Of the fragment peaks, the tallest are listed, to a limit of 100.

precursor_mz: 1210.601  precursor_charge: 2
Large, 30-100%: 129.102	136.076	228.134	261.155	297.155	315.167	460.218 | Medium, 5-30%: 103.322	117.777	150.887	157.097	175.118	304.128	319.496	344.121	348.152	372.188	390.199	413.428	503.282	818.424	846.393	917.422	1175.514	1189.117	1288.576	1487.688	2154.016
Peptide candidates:
  [Carbamyl]-LASYLDKVQALEEANNDLENK	probable
Calculated monoisotopic mass: 2419.1867 Da | Explained intensity: 81% | Bond coverage: 11 of 20 | Species: Homo sapiens | Observed mass: 2419.187 Da | Residues whose order the peaks leave open: Y4-V8, Q9-A10, N15-D17, N20-K21
Annotated peaks: {"a1+": 129.10, "imm(Y)": 136.08, "b1+": 157.10, "b2+": 228.13, "y2+": 261.16, "b3-H2O+": 297.16, "b3+": 315.17, "internal NND": 344.12, "y3-H2O+": 372.19, "y3+": 390.20, "b4-H2O+": 460.22, "y4+": 503.28, "y7+": 846.39, "y8+": 917.42, "y10+": 1175.51, "y11+": 1288.58, "y13+": 1487.69}

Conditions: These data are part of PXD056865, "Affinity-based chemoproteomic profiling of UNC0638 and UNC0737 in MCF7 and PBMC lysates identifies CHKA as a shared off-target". Sample from Homo sapiens. The sample: strain: MCF7; material: whole cell lysate; extract: affinity pull-down on immobilised UNC0965 (biotinylated UNC0638). Protein cleavage by trypsin. Acquisition instrument: Q Exactive. Note that fragments of known charge are reported as if singly charged.